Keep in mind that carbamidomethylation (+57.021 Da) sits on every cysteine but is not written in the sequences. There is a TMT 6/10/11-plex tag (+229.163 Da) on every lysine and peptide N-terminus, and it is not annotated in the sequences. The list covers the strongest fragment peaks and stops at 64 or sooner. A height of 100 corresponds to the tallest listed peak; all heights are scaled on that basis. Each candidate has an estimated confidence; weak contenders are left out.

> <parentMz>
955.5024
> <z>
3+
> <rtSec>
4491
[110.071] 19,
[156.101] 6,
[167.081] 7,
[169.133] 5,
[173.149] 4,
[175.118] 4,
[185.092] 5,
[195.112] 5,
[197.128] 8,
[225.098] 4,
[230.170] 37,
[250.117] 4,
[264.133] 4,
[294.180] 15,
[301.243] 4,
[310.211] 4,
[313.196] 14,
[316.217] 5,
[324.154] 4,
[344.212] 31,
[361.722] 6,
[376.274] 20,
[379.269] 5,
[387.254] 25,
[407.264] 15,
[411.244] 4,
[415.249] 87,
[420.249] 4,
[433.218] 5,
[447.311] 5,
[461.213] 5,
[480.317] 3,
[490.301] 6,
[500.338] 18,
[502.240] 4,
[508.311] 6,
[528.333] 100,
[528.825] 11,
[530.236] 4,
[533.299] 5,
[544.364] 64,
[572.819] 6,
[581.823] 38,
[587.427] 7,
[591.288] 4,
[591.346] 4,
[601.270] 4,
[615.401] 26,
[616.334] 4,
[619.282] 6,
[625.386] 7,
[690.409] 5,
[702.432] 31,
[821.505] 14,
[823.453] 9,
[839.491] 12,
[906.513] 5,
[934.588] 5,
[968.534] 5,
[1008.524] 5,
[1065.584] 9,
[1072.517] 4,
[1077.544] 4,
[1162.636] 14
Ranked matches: {"NALPPVLTTVNGQS(+79.97)PPEHSAPAK with an M+1 precursor": "75%", "NALPPVLTT(+79.97)VN(+0.98)GQSPPEHSAPAK": "15%"}
Protein: La-related protein 1 (LARP1, Q6PKG0)
Location: 130-152
Neutral mass: 2863.485 Da (M+1 peak)
Identified fragments (best match):
110.071 → H immonium
169.133 → internal-PV-CO
195.112 → internal-PP
197.128 → internal-PV
225.098 → internal-HS
230.170 → whole tag
294.180 → internal-PPV
310.211 → internal-PVL
316.217 → a1
324.154 → internal-PPE
344.212 → b1
376.274 → y1
387.254 → a2
407.264 → internal-LPPV
411.244 → y6-H2O++
415.249 → b2
420.249 → y6++
447.311 → y2
461.213 → internal-PPEH
500.338 → a3
508.311 → internal-PPVLT
528.333 → b3
533.299 → y8++
544.364 → y3
572.819 → y9-H2O++
581.823 → y9++
615.401 → y4
616.334 → y10-H3PO4++
619.282 → internal-PPEHSA
625.386 → b4
702.432 → y5
821.505 → b6
839.491 → y6
934.588 → b7
968.534 → y7
1065.584 → y8
1162.636 → y9

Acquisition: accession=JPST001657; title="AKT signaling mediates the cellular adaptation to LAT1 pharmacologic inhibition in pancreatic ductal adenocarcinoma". Source organism: Homo sapiens. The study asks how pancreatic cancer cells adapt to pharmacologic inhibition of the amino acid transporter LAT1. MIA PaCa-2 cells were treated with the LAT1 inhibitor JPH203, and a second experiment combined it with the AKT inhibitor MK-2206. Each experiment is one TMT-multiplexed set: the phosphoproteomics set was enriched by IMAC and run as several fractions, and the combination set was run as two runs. The protease here was trypsin. Data were collected on Q Exactive.